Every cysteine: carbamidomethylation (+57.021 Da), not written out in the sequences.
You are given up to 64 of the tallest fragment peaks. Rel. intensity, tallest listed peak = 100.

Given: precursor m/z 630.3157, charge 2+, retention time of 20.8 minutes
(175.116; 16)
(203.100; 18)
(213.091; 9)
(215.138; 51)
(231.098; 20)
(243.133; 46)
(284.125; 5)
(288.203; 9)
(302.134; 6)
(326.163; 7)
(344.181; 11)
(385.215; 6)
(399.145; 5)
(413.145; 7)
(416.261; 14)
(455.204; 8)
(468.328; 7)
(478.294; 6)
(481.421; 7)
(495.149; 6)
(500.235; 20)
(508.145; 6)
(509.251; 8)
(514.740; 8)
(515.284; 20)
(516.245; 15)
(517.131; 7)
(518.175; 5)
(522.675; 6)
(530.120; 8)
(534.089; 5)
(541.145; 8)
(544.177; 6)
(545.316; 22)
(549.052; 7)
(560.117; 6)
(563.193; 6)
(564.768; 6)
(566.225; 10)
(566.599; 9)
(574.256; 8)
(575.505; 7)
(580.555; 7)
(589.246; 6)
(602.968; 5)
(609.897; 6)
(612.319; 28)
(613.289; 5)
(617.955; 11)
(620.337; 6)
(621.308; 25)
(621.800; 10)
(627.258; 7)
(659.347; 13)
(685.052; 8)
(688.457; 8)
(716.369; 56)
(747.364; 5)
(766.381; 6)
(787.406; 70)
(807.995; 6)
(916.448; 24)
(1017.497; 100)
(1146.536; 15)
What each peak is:
175.12,y1+ +R
288.20,y2+ +L
416.26,y4+ +GA
659.35,y6+ +NE
716.37,y7+ +G
787.41,y8+ +A
916.45,y9+ +E
1017.50,y10+ +T
509.25,y10++
1146.54,y11+ +E
243.13,b2+ +IE
344.18,b3+ +T
564.77,y11-H2O++
215.14,a2+
621.31,precursor-H2O++
621.80,precursor-NH3++
231.10,int(ET)
284.13,int(TEA-H2O)
302.13,int(TEA)
Top candidate: IETEAGNEGALR - firm, 99%
PTMs: none
Elemental formula: C51H86N16O21
Monoisotopic mass: 1258.6153 Da
Precursor error: +1.2 ppm
Matched intensity: 57%
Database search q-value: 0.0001
Protein: Acetyltransferase, GNAT family protein (TGME49_259070, A0A125YPK6)
Protein's organism: Toxoplasma gondii
Measured neutral mass: 1258.617 Da

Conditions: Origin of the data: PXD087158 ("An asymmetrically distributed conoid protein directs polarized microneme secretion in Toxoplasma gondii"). The sample was prepared from Toxoplasma gondii ME49. The sample: extract: streptavidin enrichment of biotinylated proteins, in-gel tryptic digest. Proteolysis: trypsin.